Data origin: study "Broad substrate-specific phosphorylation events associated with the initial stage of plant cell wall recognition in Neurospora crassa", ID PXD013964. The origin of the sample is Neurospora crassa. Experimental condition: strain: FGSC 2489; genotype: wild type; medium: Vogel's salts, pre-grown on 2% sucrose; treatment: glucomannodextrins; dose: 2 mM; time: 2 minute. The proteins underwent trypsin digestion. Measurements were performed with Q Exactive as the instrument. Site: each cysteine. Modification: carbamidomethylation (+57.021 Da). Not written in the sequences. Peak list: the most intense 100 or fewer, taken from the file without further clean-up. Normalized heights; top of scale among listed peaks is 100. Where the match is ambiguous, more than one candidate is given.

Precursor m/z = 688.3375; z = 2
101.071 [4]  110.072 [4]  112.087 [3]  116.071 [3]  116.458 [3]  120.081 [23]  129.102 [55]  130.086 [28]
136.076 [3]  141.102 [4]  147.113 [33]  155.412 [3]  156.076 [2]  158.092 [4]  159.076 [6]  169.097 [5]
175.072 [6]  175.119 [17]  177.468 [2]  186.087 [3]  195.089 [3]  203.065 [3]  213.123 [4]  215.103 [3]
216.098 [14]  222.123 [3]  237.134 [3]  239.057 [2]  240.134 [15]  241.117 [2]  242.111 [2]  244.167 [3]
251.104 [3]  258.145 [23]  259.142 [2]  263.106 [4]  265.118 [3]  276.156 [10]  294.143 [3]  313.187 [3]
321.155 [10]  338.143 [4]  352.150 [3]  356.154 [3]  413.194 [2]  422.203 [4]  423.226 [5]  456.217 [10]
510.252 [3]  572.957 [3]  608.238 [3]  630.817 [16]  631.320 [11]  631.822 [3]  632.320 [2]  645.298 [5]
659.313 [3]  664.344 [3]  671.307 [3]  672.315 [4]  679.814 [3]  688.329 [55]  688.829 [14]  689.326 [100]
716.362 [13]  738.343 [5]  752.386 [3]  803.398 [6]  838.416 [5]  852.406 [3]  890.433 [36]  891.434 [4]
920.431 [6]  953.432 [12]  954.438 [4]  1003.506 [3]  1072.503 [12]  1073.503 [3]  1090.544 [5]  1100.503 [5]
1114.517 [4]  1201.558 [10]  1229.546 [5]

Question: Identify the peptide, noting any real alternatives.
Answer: DSPRPGQQSFEK (prob. 99%)

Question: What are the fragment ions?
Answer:
- 147.113: y1 +K
- 276.156: y2 +E
- 423.226: y3 +F
- 510.252: y4 +S
- 920.431: y8
- 630.817: y11++ +SPR
- 203.065: b2 +DS
- 456.217: b4 +PR
- 738.343: b7 +PGQ
- 953.432: b9 +QS
- 1100.503: b10 +F
- 1229.546: b11 +E
- 129.102: y1-H2O
- 130.086: y1-NH3
- 258.145: y2-H2O
- 175.072: a2
- 1072.503: a10
- 1201.558: a11
- 679.814: precursor-NH3++
- 688.329: precursor++
- 645.298: internal PGQQSF
- 664.344: internal PRPGQQ
- 101.071: immonium Q
- 112.087: immonium R-NH3
- 120.081: immonium F
- 631.320: y11++ isotope
- 631.822: y11++ 2nd isotope
- 632.320: y11++ 3rd isotope
- 688.829: precursor++ isotope
- 954.438: b9 isotope
- 1073.503: a10 isotope